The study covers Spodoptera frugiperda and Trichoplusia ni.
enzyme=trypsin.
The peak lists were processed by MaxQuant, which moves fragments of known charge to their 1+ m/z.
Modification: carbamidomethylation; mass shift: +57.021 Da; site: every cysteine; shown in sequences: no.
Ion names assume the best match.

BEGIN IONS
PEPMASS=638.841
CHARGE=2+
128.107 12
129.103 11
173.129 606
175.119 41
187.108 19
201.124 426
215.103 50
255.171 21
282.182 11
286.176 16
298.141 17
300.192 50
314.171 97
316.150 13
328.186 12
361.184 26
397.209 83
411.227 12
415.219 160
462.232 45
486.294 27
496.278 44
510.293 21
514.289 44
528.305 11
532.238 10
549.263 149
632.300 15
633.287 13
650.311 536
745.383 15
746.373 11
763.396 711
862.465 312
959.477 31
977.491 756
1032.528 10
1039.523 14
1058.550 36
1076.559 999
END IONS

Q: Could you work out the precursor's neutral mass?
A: Take the m/z, subtract 1.00728, multiply what remains by 2, and you get 1275.667 Da.

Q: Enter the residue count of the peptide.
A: 12 residues in total.

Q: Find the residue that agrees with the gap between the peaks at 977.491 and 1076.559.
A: The step is 99.068; valine (V) has residue mass 99.068 and matches it.

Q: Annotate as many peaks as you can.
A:
ion	m/z
y1 +R	175.12
y3 +GE	361.18
y4 +T	462.23
y5 +S	549.26
y6 +T	650.31
y7 +I	763.40
y8 +V	862.47
y9 +D	977.49
y10 +V	1076.56
b2 +TV	201.12
b3 +V	300.19
b4 +D	415.22
b5 +V	514.29
y5-17	532.24
y6-18	632.30
y6-17	633.29
y7-18	745.38
y7-17	746.37
y9-18	959.48
y10-18	1058.55
b3-18	282.18
b4-18	397.21
b5-18	496.28
a2	173.13
a5	486.29
int(VD-28)	187.11
int(VD)	215.10
int(VVD)	314.17
int(DVI)	328.19

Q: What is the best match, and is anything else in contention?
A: TVVDVITSTGER
ID confidence: 99%

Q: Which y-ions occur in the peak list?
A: y1, y3, y4, y5, y6, y7, y8, y9 and y10.

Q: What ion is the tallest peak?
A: m/z 1076.559, ion y10, the last 10 residues (VDVITSTGER), charge 1+.